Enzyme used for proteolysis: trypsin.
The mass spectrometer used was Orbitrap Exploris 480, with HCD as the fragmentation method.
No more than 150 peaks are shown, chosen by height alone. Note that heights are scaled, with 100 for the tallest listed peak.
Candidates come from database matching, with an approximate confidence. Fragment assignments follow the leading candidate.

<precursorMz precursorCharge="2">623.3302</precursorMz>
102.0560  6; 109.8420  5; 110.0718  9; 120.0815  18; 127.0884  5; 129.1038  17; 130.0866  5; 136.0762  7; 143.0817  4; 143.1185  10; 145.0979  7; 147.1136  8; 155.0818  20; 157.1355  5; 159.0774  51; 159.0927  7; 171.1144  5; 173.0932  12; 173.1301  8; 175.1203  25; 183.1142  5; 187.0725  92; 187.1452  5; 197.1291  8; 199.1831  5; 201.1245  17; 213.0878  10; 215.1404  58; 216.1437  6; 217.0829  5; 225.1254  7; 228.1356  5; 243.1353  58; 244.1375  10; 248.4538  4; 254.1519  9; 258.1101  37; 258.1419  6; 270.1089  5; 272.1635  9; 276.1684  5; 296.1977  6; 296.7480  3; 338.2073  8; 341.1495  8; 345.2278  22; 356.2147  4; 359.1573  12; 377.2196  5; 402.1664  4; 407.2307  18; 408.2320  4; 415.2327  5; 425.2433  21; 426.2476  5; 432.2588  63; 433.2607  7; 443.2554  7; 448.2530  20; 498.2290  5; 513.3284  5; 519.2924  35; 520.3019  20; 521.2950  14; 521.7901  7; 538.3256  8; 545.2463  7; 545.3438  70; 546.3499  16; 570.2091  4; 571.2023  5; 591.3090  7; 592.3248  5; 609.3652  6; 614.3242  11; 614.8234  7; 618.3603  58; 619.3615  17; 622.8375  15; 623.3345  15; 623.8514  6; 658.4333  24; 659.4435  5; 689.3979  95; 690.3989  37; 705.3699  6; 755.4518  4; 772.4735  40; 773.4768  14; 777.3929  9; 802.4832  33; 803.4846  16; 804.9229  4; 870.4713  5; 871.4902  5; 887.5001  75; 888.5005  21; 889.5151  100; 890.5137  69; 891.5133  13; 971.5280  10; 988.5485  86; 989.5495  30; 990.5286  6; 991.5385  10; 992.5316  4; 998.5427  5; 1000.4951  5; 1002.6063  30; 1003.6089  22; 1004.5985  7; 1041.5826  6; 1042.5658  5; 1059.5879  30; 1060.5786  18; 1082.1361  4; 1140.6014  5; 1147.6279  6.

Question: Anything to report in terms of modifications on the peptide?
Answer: No modification to report.

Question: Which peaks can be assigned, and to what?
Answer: int AA at 143.0817, int GL-28 at 143.1185, int AT-28 at 145.0979, int AT-18 at 155.0818, a2 at 159.0774, int GL at 171.1144, int AT at 173.0932, int LS-28 at 173.1301, y1 at 175.1203, int LS-18 at 183.1142, b2 at 187.0725, int LS at 201.1245, int TD at 217.0829, int NL at 228.1356, b3 at 258.1101, b4-18 at 341.1495, y3 at 345.2278, b4 at 359.1573, int ATDN at 402.1664, y4-17 at 415.2327, y4 at 432.2588, y4 isotope at 433.2607, y10-18(2+) at 521.2950, y5 at 545.3438, y5 isotope at 546.3499, b6-17 at 571.2023, precursor-18(2+) at 614.3242, precursor-18(2+) isotope at 614.8234, y6 at 658.4333, y7-17 at 755.4518, y7 at 772.4735, y7 isotope at 773.4768, y8-17 at 870.4713, y8 at 887.5001, y8 isotope at 888.5005, y9-17 at 971.5280, y9 at 988.5485, y9 isotope at 989.5495, y10-18 at 1041.5826, y10-17 at 1042.5658, y10 at 1059.5879

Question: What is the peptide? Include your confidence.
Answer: DAATDNLLSGLR
Reliability: 0.99
Probably co-isolated: ELISLAVAATTR, charge 2, m/z 622.87; its peaks: b2 at 243.1353, y2 at 276.1684, y3 at 377.2196, b4 at 443.2554, y4 at 448.2530, y5 at 519.2924, y6 at 618.3603, y7 at 689.3979, y8 at 802.4832, y9 at 889.5151, y10 at 1002.6063